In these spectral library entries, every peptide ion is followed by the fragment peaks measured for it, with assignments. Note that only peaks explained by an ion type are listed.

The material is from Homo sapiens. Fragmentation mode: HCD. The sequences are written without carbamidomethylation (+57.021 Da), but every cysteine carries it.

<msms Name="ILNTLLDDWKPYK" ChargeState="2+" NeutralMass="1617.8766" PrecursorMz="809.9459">
<mz>129.103 130.087 136.076 147.113 159.092 187.145 197.129 199.181 201.124 215.139 216.099 227.176 228.136 229.118 233.130 261.125 310.177 311.172 329.182 407.231 424.257 425.238 442.268 555.360 688.351 696.866 721.402 753.397 951.457 1064.555 1177.626 1178.634 1278.664 1392.725</mz>
<intensity>463 108 483 391 80 65 86 523 122 109 121 444 93 98 120 106 145 127 101 999 300 82 461 97 134 166 392 116 381 909 174 179 297 429</intensity>
<ion>"y1-H2O" "y1-NH3" "immonium Y" "y1" "immonium W" "int(TL-CO)" "int(TL-H2O)" "a2" "int(LD-CO)" "int(TL)" "int(NT)" "b2" "int(LN)" "int(LD)" "int(PY-CO)" "int(PY)" "y2" "int(LNT-H2O)" "int(LNT)" "y3" "b4-H2O" "b4-NH3" "b4" "b5" "y11-NH3(2+)" "y11(2+)" "y5" "y12(2+)" "y7" "y8" "y9" "y9 13C" "y10" "y11"</ion>
</msms>
Est. probability: 0.99